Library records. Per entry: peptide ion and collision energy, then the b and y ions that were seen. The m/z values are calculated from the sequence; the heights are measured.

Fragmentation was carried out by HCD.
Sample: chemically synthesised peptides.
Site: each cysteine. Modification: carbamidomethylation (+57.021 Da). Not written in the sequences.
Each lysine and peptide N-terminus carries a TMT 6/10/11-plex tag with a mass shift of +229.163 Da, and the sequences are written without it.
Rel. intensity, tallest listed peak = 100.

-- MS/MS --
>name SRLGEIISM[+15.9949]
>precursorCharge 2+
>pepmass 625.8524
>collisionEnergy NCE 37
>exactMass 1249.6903
mz	intensity	Annotation
166.053	26.0	y1+
253.085	36.0	y2+
317.202	2.0	b1+
322.208	4.0	b4++
366.169	2.0	y3+
386.729	100.0	b5++
443.271	55.0	b6++
473.303	4.0	b2+
499.813	54.0	b7++
543.329	33.0	b8++
586.387	1.0	b3+
643.409	2.0	b4+
772.451	50.0	b5+
885.536	33.0	b6+
998.620	10.0	b7+
1085.652	3.0	b8+

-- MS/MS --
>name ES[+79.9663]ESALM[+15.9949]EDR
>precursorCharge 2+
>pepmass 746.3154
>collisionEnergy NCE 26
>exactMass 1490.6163
mz	intensity	Annotation
175.119	100.0	y1+
290.146	57.0	y2+
359.213	39.0	b1+
419.188	11.0	y3+
526.211	23.0	b2+
566.224	9.0	y4+
655.254	14.0	b3+
679.308	30.0	y5+
742.286	7.0	b4+
750.345	11.0	y6+
813.323	12.0	b5+
837.377	22.0	y7+
926.407	18.0	b6+
966.420	27.0	y8+
1133.418	5.0	y9+
1202.485	9.0	b8+
1317.512	13.0	b9+

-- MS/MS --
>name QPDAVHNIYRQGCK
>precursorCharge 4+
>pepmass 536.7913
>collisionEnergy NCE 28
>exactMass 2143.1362
mz	intensity	Annotation
358.229	11.0	b1+
376.276	6.0	y1+
439.247	26.0	y5++
468.917	75.0	y9+++
475.260	3.0	b10+++
496.262	23.0	b7++
501.940	6.0	y10+++
517.946	1.0	b11+++
520.779	30.0	y6++
525.619	38.0	y11+++
536.306	2.0	y2+
552.804	8.0	b8++
570.308	36.0	b3+
577.321	32.0	y7++
593.328	3.0	y3+
596.312	14.0	y13+++
634.343	100.0	y8++
641.346	34.0	b4+
702.872	41.0	y9++
721.386	2.0	y4+
740.414	41.0	b5+
752.406	1.0	y10++
893.965	1.0	y13++

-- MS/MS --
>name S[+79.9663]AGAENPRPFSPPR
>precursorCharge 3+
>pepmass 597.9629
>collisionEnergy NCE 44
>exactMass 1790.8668
mz	intensity	Annotation
175.119	94.0	y1+
272.172	14.0	y2+
350.692	4.0	y6++
369.224	36.0	y3+
397.169	12.0	b1+
456.257	23.0	y4+
477.269	18.0	y8++
525.227	13.0	b3+
534.291	24.0	y9++
596.264	10.0	b4+
603.325	13.0	y5+
662.841	6.0	y12++
698.360	10.0	y13++
700.378	100.0	y6+
725.307	7.0	b5+

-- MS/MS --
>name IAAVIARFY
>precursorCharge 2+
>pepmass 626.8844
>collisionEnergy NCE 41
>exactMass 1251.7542
mz	intensity	Annotation
182.081	6.0	y1+
329.150	12.0	y2+
343.254	28.0	b1+
414.291	24.0	b2+
462.813	21.0	b7++
485.251	6.0	y3+
485.328	66.0	b3+
536.347	2.0	b8++
556.288	7.0	y4+
584.397	100.0	b4+
669.372	7.0	y5+
697.481	37.0	b5+
839.477	13.0	y7+
910.515	38.0	y8+

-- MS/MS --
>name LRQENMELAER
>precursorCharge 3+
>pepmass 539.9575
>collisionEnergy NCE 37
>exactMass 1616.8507
mz	intensity	Annotation
175.119	75.0	y1+
250.181	12.0	b2++
304.162	6.0	y2+
314.211	4.0	b3++
343.254	8.0	b1+
375.199	25.0	y3+
378.732	16.0	b4++
435.753	19.0	b5++
488.283	49.0	y4+
499.355	8.0	b2+
501.274	15.0	b6++
565.795	100.0	b7++
617.325	32.0	y5+
622.337	51.0	b8++
638.309	4.0	y10++
657.856	35.0	b9++
722.377	29.0	b10++
748.366	21.0	y6+
756.457	3.0	b4+
862.409	19.0	y7+
870.500	4.0	b5+
991.451	7.0	y8+
1001.540	2.0	b6+
1119.510	7.0	y9+
1130.583	10.0	b7+
1243.667	2.0	b8+
1314.704	1.0	b9+

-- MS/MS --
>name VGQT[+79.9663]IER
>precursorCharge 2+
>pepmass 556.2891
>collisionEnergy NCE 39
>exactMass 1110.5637
mz	intensity	Annotation
175.119	100.0	y1+
304.162	15.0	y2+
329.239	61.0	b1+
386.260	14.0	b2+
417.246	24.0	y3+
514.319	25.0	b3+
937.459	2.0	b6+

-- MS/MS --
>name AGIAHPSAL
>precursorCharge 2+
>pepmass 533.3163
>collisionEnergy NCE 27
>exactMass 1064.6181
mz	intensity	Annotation
132.102	1.0	y1+
203.139	3.0	y2+
290.171	4.0	y3+
301.207	1.0	b1+
340.208	26.0	b5++
387.224	95.0	y4+
388.734	8.0	b6++
432.250	46.0	b7++
467.769	42.0	b8++
471.313	5.0	b3+
542.350	27.0	b4+
679.409	100.0	b5+

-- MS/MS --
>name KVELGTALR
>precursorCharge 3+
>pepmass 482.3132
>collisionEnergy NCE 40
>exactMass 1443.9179
mz	intensity	Annotation
175.119	100.0	y1+
288.203	4.0	y2+
294.218	22.0	b1++
343.752	12.0	b2++
359.240	6.0	y3+
408.273	55.0	b3++
460.288	5.0	y4+
464.815	17.0	b4++
493.326	52.0	b5++
517.309	22.0	y5+
543.850	61.0	b6++
579.368	24.0	b7++
587.428	5.0	b1+
630.393	32.0	y6+
635.910	10.0	b8++
686.497	1.0	b2+
759.436	17.0	y7+
815.539	4.0	b3+
858.504	23.0	y8+
985.645	3.0	b5+
1086.692	5.0	b6+

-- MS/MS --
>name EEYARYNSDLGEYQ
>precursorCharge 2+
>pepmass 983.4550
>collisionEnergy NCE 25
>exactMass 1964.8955
mz	intensity	Annotation
147.076	13.0	y1+
310.140	27.0	y2+
359.213	10.0	b1+
439.182	1.0	y3+
488.255	14.0	b2+
496.204	4.0	y4+
578.285	7.0	b7++
609.288	14.0	y5+
621.801	2.0	b8++
651.319	3.0	b3+
679.315	100.0	b9++
722.356	4.0	b4+
724.315	2.0	y6+
735.857	13.0	b10++
764.367	5.0	b11++
811.347	11.0	y7+
828.889	65.0	b12++
878.457	6.0	b5+
910.420	55.0	b13++
1041.520	3.0	b6+
1155.563	4.0	b7+
1244.554	2.0	y10+
1315.591	2.0	y11+
1357.622	11.0	b9+
1470.706	2.0	b10+
1478.655	4.0	y12+
1607.697	2.0	y13+
1656.770	5.0	b12+
1819.834	1.0	b13+